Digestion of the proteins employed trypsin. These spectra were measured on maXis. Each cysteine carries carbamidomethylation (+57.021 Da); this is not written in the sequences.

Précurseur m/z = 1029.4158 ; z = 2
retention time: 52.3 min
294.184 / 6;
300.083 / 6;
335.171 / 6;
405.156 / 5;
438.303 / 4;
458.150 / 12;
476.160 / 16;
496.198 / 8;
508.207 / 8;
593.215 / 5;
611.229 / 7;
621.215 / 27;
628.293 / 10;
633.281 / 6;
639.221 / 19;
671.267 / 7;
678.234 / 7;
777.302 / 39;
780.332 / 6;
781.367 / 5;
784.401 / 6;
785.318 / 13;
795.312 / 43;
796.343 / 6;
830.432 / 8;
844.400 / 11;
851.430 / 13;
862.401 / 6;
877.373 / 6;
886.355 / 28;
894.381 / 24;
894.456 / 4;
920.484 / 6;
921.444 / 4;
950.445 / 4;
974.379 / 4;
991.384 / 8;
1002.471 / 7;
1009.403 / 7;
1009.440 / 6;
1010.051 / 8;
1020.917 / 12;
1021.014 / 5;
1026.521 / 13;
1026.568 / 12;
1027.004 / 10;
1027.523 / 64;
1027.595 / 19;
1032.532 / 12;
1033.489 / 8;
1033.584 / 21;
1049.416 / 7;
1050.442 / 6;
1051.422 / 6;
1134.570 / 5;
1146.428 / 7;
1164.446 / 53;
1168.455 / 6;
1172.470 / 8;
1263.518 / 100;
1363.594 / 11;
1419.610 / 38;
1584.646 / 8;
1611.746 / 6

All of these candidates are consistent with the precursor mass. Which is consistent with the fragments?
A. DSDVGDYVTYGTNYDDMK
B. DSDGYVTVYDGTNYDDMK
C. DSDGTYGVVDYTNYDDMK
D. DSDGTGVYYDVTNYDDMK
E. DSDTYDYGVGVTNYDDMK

It is C, DSDGTYGVVDYTNYDDMK.

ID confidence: 0.99
Peak identities:
300.083 → b3-H2O
458.150 → b5-H2O
476.160 → b5
508.207 → y4
611.229 → a6
621.215 → b6-H2O
639.221 → b6
671.267 → y5
678.234 → b7-H2O
777.302 → b8-H2O
785.318 → y6
795.312 → b8
886.355 → y7
894.381 → b9
991.384 → b10-H2O
1009.403 → b10
1020.917 → precursor-NH3++
1049.416 → y8
1146.428 → y9-H2O
1164.446 → y9
1172.470 → b11
1263.518 → y10
1419.610 → y12